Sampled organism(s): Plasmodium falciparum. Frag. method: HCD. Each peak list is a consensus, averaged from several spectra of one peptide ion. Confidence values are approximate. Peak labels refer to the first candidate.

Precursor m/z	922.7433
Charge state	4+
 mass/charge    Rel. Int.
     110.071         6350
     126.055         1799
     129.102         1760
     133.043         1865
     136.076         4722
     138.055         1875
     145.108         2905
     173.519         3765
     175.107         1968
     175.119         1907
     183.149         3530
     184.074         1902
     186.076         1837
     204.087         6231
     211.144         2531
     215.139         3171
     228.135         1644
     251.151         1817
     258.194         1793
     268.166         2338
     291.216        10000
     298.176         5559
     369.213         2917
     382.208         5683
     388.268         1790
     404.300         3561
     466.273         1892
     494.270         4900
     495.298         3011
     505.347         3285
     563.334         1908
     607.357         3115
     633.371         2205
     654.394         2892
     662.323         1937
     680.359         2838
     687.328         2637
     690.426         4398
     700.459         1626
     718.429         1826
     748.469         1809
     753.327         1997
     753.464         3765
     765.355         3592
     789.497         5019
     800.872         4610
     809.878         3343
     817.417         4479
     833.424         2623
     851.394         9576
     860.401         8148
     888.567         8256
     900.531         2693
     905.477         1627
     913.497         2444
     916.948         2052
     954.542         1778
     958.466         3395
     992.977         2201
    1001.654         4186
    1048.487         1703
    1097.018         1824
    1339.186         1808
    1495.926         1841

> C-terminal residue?
Residue: lysine (K).

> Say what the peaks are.
291.216 -> y1 | 404.300 -> y2 | 505.347 -> y3 | 690.426 -> y5 | 789.497 -> y6 | 888.567 -> y7 | 1001.654 -> y8 | 1495.926 -> y13 | 748.469 -> y13^2 | 258.194 -> b1 | 680.359 -> b4 | 817.417 -> b5 | 687.328 -> b10^2 | 809.878 -> b13^2 | 860.401 -> b14^2 | 916.948 -> b15^2 | 1097.018 -> b18^2 | 765.355 -> b12-H2O^2 | 800.872 -> b13-H2O^2 | 851.394 -> b14-H2O^2 | 958.466 -> b16-H2O^2 | 183.149 -> internal-PL-CO | 211.144 -> internal-PL | 215.139 -> internal-TL | 228.135 -> internal-NL | 268.166 -> internal-PLG | 382.208 -> internal-PLGN | 495.298 -> internal-PLGNL | 110.071 -> imm(H) | 133.043 -> imm(C(cam)) | 136.076 -> imm(Y) | 145.108 -> tag ion

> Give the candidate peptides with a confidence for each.
(+144.10)-LQYMHPLC(+57.02)EGSSATLTC(+57.02)VPLGNLIVVNATLK(+144.10)
Reliability: 99%
Lower-ranked matches: none found